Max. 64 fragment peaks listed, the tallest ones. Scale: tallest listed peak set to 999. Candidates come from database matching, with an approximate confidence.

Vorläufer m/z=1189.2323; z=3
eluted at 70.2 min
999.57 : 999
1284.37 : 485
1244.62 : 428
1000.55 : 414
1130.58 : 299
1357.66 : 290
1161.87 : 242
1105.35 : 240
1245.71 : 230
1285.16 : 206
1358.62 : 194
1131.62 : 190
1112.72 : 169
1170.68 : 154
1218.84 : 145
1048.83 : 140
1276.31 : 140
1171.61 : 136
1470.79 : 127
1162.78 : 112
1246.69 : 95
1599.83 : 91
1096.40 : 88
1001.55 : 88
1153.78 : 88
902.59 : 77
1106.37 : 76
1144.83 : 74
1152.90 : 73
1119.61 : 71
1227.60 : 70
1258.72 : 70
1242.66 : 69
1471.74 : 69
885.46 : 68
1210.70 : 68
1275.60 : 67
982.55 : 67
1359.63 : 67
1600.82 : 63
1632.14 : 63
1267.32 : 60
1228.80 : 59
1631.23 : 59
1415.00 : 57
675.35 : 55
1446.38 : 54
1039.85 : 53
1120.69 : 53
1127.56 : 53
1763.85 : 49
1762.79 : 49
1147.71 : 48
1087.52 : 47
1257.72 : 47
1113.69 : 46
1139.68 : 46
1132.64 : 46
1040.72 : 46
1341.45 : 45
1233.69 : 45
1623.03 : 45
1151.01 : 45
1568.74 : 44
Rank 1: AD[Dehydrated]AQQNKFNKDQQSAFYEILNMPNLNEEQR 0.35 / ADAQQNKFNKD[Dehydrated]QQSAFYEILNMPNLNEEQR 0.35 / ADAQQNKFNKDQQS[Dehydrated]AFYEILNMPNLNEEQR 0.05
The doubt is over which residue is modified.
Precursor neutral mass: 3564.675 Da
Peaks accounted for for the first candidate: y5 675.35, y8 999.57, y9 1130.58, y10 1244.62, y11 1357.66, y12 1470.79, y13 1599.83, y14 1762.79, b10 1127.56, b11 1242.66, b18++ 1048.83, b19++ 1105.35, b20++ 1161.87, b21++ 1218.84, b25++ 1446.38, y10-NH3 1227.60, y19-H2O++ 1153.78, b14-NH3 1568.74, b19-H2O++ or b19-NH3++ 1096.40, y21++ or b22++ 1284.37, y8 13C 1000.55, y9 13C 1131.62, y10-NH3 13C 1228.80, y10 13C 1245.71, y11 13C 1358.62, y12 13C 1471.74, y13 13C 1600.82, y14 13C 1763.85

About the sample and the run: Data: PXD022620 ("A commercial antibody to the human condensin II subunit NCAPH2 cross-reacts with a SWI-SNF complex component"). Biological source: Homo sapiens. Immunoprecipitated proteins digested on beads; peptides on PepMap C18 trap and 50 cm PepMap C18 column, 4-32% ACN 90 min gradient; Orbitrap Fusion or Fusion Lumos, HCD fragmentation, ion-trap MS2, data-dependent acquisition. The proteins were cleaved with trypsin. Peptide fragmentation: CID. Low-resolution MS/MS; allow 0.5 m/z on fragment masses.